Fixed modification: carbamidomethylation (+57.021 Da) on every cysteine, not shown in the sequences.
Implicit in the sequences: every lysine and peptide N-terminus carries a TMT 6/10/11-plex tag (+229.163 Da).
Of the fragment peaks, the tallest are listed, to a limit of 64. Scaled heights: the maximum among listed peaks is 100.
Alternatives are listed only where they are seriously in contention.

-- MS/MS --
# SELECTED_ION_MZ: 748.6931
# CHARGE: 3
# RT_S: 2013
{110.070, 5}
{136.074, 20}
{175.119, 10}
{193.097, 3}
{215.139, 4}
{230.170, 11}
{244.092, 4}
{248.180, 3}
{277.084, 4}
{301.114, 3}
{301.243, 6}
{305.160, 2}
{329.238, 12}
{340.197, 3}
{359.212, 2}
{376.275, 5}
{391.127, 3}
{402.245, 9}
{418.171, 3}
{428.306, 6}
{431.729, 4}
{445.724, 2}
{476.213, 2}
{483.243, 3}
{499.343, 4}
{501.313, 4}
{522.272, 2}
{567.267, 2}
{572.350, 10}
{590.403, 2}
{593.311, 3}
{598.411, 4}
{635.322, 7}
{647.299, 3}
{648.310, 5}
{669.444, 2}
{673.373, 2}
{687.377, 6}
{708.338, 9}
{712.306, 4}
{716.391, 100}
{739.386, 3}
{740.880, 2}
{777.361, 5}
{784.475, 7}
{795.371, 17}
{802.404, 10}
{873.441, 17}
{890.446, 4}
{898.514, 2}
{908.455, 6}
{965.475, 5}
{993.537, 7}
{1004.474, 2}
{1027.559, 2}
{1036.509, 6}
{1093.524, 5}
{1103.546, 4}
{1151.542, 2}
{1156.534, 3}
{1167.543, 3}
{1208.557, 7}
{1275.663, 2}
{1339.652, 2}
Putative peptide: EYADSIGADGYADDAVGAVR 99%
Molecular formula: C93[13C]4H147N24[15N]O36
Share of listed intensity explained: 42%
Cleavages seen: 17 of 19
Matched peaks: 136.074 [imm. Y], 175.119 [y1], 230.170 [tag ion], 244.092 [int GAD], 301.114 [int GADG], 359.212 [b1], 402.245 [y4], 501.313 [y5], 522.272 [b2], 572.350 [y6], 593.311 [b3], 687.377 [y7], 708.338 [b4], 777.361 [b5-H2O], 795.371 [b5], 802.404 [y8], 873.441 [y9], 890.446 [b6-H2O], 908.455 [b6], 965.475 [b7], 1036.509 [b8], 1093.524 [y11], 1151.542 [b9], 1208.557 [b10]
Probable co-eluting peptide: VVAVADNEM[Oxidation]FR, 2+, precursor 748.39. Ions: 428.306 [b2], 499.343 [b3], 598.411 [b4], 669.444 [b5], 712.306 [y5], 784.475 [b6], 898.514 [b7], 1027.559 [b8], 1167.543 [y10]

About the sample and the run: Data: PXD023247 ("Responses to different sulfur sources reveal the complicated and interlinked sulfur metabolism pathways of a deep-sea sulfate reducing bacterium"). The analysed material came from Oceanidesulfovibrio marinus. Sample details: run type: fraction series; strain: CS1; material: cells. The proteins had been digested by trypsin. Acquisition: HCD on Q Exactive Plus.